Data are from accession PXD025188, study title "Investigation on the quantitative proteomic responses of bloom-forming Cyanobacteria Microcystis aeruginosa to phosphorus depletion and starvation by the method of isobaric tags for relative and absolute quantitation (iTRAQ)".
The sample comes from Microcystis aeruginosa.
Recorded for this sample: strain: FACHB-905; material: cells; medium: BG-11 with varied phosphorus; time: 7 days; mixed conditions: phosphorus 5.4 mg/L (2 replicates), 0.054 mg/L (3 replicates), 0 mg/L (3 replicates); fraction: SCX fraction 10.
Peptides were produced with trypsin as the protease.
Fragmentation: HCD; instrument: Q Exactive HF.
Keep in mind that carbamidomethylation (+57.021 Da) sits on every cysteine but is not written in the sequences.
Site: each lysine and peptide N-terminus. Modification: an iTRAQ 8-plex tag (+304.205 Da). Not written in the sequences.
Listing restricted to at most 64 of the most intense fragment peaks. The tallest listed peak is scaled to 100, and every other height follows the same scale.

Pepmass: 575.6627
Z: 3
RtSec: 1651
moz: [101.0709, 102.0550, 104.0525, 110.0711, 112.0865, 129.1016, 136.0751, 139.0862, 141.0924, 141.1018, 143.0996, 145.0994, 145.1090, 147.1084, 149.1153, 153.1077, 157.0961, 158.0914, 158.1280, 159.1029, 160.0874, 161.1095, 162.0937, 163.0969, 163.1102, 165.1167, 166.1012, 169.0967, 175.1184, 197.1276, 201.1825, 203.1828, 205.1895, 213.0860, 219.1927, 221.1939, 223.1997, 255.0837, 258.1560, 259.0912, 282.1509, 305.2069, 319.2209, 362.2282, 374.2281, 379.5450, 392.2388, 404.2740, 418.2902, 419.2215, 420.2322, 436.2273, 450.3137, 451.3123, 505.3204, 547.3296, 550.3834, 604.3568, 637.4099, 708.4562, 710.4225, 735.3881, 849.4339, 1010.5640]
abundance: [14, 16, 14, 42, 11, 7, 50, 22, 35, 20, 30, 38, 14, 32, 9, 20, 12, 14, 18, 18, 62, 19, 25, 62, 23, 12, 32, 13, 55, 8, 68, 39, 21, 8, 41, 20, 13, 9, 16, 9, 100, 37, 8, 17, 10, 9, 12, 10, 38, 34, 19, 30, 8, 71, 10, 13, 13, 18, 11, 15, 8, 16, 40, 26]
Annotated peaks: Imm-E (102.0550), Imm-M (104.0525), whole tag (305.2069), b1 (418.2902), y1 (451.3123), b2 (547.3296), y2 (550.3834), b3 (604.3568), y3 (637.4099), y4 (708.4562), b4 (735.3881), b5 (849.4339)
Best candidate: LEGMNPAASVK (confident, 99%)
Modifications: only the fixed ones
Molecular formula: C61[13C]14H129N19[15N]2O22S
Calculated monoisotopic mass: 1723.9752 Da
Mass error: -5.2 ppm
Explained intensity: 19%
From protein: Cysteine synthase (cysK, B0JJZ9)
Protein's organism: Microcystis aeruginosa
Observed mass: 1723.966 Da
Order taken from the database: P6-A7